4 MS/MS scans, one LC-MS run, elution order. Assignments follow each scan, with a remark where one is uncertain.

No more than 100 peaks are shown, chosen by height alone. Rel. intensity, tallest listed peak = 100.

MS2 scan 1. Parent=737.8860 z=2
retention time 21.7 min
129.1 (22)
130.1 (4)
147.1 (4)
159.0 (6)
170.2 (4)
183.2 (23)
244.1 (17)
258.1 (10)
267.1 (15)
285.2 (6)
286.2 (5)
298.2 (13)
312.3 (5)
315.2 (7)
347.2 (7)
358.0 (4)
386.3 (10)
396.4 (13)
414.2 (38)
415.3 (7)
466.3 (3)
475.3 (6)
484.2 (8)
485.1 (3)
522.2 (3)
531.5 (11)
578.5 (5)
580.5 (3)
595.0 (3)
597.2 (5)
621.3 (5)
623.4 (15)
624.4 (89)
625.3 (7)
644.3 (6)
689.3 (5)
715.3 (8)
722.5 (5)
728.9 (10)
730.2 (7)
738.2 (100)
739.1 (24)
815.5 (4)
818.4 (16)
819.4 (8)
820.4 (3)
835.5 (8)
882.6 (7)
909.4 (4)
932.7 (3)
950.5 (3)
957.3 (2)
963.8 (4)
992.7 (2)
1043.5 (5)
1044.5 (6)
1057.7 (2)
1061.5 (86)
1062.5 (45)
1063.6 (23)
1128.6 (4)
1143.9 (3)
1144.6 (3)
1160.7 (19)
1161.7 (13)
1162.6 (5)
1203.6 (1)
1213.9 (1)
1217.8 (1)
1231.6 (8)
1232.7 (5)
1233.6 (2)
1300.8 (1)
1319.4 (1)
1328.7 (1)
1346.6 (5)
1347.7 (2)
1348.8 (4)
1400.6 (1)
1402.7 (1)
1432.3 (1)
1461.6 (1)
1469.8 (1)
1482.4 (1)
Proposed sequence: KWVPEITHHCPK
Confidence: 0.90
Species: Homo sapiens
Identified fragments:
| m/z | ion |
|---|---|
| 147.1 | y1 |
| 244.1 | y2 |
| 347.2 | y3 |
| 484.2 | y4 |
| 621.3 | y5 |
| 835.5 | y7 |
| 1061.5 | y9 |
| 531.5 | y9++ |
| 1160.7 | y10 |
| 1346.6 | y11 |
| 315.2 | b2 |
| 414.2 | b3 |
| 1128.6 | b9 |
| 1231.6 | b10 |
| 129.1 | y1-H2O |
| 466.3 | y4-H2O |
| 818.4 | y7-NH3 |
| 1043.5 | y9-H2O |
| 1044.5 | y9-NH3 |
| 522.2 | y9-H2O++ |
| 298.2 | b2-NH3 |
| 396.4 | b3-H2O |
| 623.4 | b5-NH3 |
| 386.3 | a3 |
| 728.9 | prec-H2O++ |
| 159.0 | Imm-W |
| 415.3 | b3 iso1 |
| 485.1 | y4 iso1 |
| 819.4 | y7-NH3 iso1 |
| 1062.5 | y9 iso1 |
| 1161.7 | y10 iso1 |
| 1232.7 | b10 iso1 |
| 1347.7 | y11 iso1 |

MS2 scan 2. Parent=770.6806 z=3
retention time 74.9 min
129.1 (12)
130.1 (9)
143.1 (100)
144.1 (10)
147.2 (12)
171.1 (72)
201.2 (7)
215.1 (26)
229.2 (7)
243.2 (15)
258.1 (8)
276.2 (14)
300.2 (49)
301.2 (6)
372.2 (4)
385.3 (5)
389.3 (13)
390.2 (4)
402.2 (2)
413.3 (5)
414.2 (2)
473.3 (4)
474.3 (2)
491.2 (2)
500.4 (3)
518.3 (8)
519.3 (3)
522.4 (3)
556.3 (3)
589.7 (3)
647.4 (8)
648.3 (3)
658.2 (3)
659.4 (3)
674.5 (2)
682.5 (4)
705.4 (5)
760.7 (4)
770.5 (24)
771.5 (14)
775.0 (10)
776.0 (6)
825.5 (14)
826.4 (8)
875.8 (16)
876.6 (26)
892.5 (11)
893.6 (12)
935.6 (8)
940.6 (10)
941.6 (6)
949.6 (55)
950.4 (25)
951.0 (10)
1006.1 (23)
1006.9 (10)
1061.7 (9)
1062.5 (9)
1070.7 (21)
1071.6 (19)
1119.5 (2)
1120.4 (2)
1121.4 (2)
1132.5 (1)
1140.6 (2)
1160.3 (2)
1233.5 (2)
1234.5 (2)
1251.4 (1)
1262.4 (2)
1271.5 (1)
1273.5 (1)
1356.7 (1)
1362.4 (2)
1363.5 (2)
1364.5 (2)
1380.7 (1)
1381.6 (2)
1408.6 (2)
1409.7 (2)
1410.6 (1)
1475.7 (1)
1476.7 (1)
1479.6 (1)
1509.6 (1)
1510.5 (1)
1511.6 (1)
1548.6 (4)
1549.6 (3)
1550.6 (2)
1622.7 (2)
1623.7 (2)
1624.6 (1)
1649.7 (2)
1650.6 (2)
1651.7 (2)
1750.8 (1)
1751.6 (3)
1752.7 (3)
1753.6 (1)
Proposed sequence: unknown

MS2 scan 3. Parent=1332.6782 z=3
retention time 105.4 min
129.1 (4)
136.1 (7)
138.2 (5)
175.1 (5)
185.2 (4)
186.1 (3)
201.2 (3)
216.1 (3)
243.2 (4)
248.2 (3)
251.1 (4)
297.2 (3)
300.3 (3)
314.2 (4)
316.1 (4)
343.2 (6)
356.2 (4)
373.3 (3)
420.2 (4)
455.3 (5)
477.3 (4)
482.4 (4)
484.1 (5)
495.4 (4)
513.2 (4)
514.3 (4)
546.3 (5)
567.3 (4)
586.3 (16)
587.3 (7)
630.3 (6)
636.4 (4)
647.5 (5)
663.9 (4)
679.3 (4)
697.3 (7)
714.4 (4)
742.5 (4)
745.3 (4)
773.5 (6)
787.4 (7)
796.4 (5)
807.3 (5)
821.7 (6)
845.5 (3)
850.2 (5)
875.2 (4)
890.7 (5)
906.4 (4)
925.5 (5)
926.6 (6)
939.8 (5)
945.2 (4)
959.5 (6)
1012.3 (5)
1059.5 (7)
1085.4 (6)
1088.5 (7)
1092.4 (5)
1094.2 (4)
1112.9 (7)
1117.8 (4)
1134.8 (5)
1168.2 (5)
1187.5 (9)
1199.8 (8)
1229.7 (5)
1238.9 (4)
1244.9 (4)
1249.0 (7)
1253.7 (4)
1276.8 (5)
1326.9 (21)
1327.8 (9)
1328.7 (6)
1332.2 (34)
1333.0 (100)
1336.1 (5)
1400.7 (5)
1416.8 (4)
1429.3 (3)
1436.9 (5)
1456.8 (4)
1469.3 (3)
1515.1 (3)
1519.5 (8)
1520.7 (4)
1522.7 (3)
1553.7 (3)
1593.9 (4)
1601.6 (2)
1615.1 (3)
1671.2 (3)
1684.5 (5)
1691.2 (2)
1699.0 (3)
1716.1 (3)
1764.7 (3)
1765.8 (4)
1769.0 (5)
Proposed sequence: EALDHMVEYVAQNTPVTWLVGPFAPGITEKAPEEKK via the M+1 peak
Confidence: 0.60
Alternative assignments: EALDHMVEYVAQN[Deamidated]TPVTWLVGPFAPGITEKAPEEKK 0.10
Identified fragments (top candidate):
| m/z | ion |
|---|---|
| 138.2 | y2++ |
| 630.3 | y5 |
| 1059.5 | y9 |
| 1229.7 | y11 |
| 663.9 | y12++ |
| 821.7 | y15++ |
| 1699.0 | y16 |
| 201.2 | b2 |
| 314.2 | b3 |
| 697.3 | b6 |
| 796.4 | b7 |
| 925.5 | b8 |
| 1088.5 | b9 |
| 1187.5 | b10 |
| 1601.6 | b14 |
| 1519.5 | b28++ |
| 129.1 | y1-H2O |
| 679.3 | b6-H2O |
| 136.1 | Imm-Y |

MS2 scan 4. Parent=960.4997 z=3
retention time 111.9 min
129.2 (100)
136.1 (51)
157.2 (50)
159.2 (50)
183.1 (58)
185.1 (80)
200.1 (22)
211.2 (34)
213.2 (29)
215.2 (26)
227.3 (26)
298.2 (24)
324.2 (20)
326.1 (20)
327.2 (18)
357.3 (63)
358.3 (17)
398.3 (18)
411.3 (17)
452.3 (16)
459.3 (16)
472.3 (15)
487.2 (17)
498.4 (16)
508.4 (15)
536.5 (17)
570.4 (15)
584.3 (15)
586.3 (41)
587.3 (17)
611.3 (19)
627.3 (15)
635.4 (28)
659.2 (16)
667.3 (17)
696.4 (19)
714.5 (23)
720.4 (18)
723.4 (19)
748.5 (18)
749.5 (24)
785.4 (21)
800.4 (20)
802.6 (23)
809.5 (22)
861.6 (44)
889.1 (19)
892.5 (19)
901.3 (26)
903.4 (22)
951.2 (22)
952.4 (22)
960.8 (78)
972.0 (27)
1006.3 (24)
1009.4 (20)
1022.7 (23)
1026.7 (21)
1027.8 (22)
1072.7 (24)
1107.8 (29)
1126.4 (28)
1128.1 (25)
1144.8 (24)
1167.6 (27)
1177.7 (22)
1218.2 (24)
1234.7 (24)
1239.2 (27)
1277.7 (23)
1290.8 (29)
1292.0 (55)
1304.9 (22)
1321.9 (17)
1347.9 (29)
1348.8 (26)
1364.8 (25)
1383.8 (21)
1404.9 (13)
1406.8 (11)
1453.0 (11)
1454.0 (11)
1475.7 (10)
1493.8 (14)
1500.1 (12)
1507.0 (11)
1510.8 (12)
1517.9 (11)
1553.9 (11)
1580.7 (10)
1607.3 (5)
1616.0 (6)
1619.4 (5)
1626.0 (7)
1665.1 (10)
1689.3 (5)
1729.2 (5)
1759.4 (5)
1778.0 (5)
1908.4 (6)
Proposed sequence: ALLDSQFSYQHAIEESVVLIYDPIK via the M+1 peak
Confidence: 0.45
Alternative assignments: ALLDSQFSYQ[Deamidated]HAIEESVVLIYDPIK 0.25; ALLDSQ[Deamidated]FSYQHAIEESVVLIYDPIK 0.15
Species: Homo sapiens
Identified fragments (top candidate):
| m/z | ion |
|---|---|
| 357.3 | y3 |
| 472.3 | y4 |
| 635.4 | y5 |
| 748.5 | y6 |
| 861.6 | y7 |
| 1404.9 | y12 |
| 1517.9 | y13 |
| 1009.4 | y17++ |
| 1126.4 | y19++ |
| 1347.9 | y23++ |
| 185.1 | b2 |
| 298.2 | b3 |
| 1290.8 | b11 |
| 802.6 | b14++ |
| 129.2 | y1-H2O |
| 611.3 | b6-NH3 |
| 951.2 | b17-H2O++ |
| 157.2 | a2 |
| 136.1 | Imm-Y |
| 358.3 | y3 iso1 |

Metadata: The sample derives from Homo sapiens. Enzyme used for proteolysis: trypsin. Measured on Orbitrap Fusion (HCD). Expect fragment mass errors of up to 0.5 m/z.